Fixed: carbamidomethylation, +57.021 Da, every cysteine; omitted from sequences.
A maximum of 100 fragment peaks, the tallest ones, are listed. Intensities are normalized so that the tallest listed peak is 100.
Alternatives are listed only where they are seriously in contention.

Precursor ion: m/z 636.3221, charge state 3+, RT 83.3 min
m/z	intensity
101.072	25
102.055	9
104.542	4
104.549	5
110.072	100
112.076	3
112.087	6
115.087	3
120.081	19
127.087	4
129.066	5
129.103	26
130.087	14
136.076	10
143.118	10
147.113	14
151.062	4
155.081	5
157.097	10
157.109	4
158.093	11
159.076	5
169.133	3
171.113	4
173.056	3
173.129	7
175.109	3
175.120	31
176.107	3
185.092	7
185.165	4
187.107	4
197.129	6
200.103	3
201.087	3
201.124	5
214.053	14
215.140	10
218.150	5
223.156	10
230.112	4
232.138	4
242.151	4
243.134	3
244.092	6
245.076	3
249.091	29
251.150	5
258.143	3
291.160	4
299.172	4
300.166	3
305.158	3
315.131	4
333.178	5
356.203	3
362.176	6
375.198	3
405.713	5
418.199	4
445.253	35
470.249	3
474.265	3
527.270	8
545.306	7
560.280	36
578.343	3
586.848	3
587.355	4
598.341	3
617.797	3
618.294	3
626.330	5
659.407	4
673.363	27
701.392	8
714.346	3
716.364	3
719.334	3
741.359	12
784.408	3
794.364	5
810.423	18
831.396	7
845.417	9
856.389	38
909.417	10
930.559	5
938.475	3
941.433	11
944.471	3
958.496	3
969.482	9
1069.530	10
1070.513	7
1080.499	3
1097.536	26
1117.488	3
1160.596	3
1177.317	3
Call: RAGANGVDDLQHIDGAAAR (confidence 99%)
Modifications: none | Bond coverage: 13 of 18 | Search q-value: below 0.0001 | Taxon: Bordetella bronchiseptica | Precursor neutral mass: 1905.944 Da
Fragment ions: 101.07: Q immonium, 110.07: H immonium, 112.09: R-NH3 immonium, 129.07: internal-AG, 129.10: internal-GV-CO, 157.10: internal-GV, 157.11: y1-H2O, 158.09: y1-NH3, 173.06: internal-DG, 175.12: y1, 200.10: internal-AGA, 223.16: internal-HI-CO, 242.15: internal-LQ, 244.09: internal-DGA, 251.15: internal-HI, 300.17: y3-NH3, 305.16: b7-NH3++, 315.13: internal-DGAA, 356.20: b4, 362.18: b8-H2O++, 405.71: y8++, 445.25: y5, 470.25: b5, 527.27: b6, 560.28: y6, 598.34: a7, 617.80: b12++, 618.29: b12++ M+1, 626.33: b7, 673.36: y7, 741.36: b8, 810.42: y8, 831.40: b17++, 856.39: b9, 938.48: y9, 969.48: b10, 1080.50: b11-NH3, 1097.54: b11

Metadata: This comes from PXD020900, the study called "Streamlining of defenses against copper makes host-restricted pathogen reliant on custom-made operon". Species: Bordetella bronchiseptica. The study examines how Bordetella species cope with copper excess. Bacteria grown in Stainer-Scholte medium with or without 2 mM CuSO4 were analysed by shotgun proteomics of soluble and insoluble fractions to find copper-induced proteins. French press lysis; ultracentrifugation into soluble and insoluble fractions; short SDS-PAGE stacking, one gel slice per sample, in-gel trypsin digestion; nanoLC C18 500 mm, 170 min gradient; Q Exactive HCD top-15 DDA. Conditions of this sample: material: cells; medium: Stainer-Scholte medium. Digestion enzyme: trypsin. Instrument used: Q Exactive.